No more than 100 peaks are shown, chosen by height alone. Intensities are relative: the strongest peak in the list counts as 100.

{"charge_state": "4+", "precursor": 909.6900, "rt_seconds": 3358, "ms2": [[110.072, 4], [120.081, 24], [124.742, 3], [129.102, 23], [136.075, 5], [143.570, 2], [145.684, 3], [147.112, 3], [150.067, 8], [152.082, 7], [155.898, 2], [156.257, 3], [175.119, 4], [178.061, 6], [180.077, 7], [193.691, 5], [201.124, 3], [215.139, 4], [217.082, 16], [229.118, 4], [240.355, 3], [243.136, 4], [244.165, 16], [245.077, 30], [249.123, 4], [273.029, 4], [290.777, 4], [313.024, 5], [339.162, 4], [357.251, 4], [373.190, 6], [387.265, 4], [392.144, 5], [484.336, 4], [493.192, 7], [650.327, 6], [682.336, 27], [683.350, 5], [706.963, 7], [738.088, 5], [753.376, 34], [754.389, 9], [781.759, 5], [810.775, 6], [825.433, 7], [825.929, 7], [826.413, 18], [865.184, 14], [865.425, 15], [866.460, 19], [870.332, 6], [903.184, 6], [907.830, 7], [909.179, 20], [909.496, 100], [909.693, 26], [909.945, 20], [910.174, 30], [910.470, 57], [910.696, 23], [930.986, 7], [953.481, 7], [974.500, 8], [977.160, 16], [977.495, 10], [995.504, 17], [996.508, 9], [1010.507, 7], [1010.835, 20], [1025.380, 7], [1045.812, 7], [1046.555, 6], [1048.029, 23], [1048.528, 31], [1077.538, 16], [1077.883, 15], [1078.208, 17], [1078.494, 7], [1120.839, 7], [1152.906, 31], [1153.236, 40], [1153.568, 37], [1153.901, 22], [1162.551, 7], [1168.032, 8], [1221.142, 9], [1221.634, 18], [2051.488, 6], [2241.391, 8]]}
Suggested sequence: (ac)-HPESNTAGMDIFAKFSAYIKNSRPEANEALER (0.90)
Modifications: acetylation on the N-terminus; Formula: C158H243N45O52S; Calculated monoisotopic mass: 3634.7474 Da; Mass error: -4.5 ppm; Intensity explained: 32%; Bonds covered: 8 of 31; Protein match: Chloride intracellular channel protein 4 (CLIC4, Q9Y696); Species: Homo sapiens; Precursor neutral mass: 3634.731 Da
Ion assignments:
110.072,immonium H
120.081,immonium F
136.075,immonium Y
152.082,a1
175.119,y1
180.077,b1
909.693,prec^4
909.945,prec^4 13C
930.986,y16^2
974.500,y17^2
1010.507,y27^3
1010.835,y27^3 13C
1048.029,y18^2
1048.528,y18^2 13C
1077.538,y29^3
1152.906,y31^3
1153.236,y31^3 13C
1153.568,y31^3 13C2
1153.901,y31^3 13C3
1221.142,y21^2
1221.634,y21^2 13C

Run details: The biological source of the sample is Homo sapiens. The protein sample was treated with trypsin for digestion. Tandem mass spectra were obtained by HCD.